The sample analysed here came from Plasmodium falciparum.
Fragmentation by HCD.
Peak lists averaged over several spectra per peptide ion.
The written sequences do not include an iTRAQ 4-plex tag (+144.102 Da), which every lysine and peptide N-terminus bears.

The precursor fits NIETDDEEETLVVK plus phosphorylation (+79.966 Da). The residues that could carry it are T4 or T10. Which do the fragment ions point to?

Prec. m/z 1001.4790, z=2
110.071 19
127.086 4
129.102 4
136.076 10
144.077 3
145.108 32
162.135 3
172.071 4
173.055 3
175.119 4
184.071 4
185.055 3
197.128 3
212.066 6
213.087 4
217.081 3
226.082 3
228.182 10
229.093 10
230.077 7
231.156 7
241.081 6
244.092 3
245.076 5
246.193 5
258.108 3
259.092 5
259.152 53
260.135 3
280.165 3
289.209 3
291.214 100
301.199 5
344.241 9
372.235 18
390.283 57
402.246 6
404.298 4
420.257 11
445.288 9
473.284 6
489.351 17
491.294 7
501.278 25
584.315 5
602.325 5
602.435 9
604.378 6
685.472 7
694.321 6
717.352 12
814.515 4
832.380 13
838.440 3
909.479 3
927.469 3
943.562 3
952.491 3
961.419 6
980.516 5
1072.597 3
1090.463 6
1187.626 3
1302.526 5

Localized to T10: NIETDDEEET[Phospho]LVVK. The ion evidence from b5 at 717.352, b6 at 832.380 and b7 at 961.419 matches a modified T10 and not a modification on T4.

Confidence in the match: secure
Labelled peaks: 291.214 y1, 390.283 y2, 259.152 b1, 145.108 tag ion, 501.278 b3, 372.235 b2, 489.351 y3, 832.380 b6, 717.352 b5, 602.435 y4, 344.241 a2, 685.472 y5-H3PO4, 231.156 a1, 961.419 b7, 241.081 internal-EE-H2O, 1090.463 b8, 473.284 a3, 602.325 b4, 584.315 b4-H2O, 245.076 internal-DE, 259.092 internal-EE, 814.515 y6-H3PO4, 1072.597 y8-H3PO4, 1187.626 y9-H3PO4, 952.491 parent-H3PO4 2+, 943.562 y7-H3PO4, 217.081 internal-TD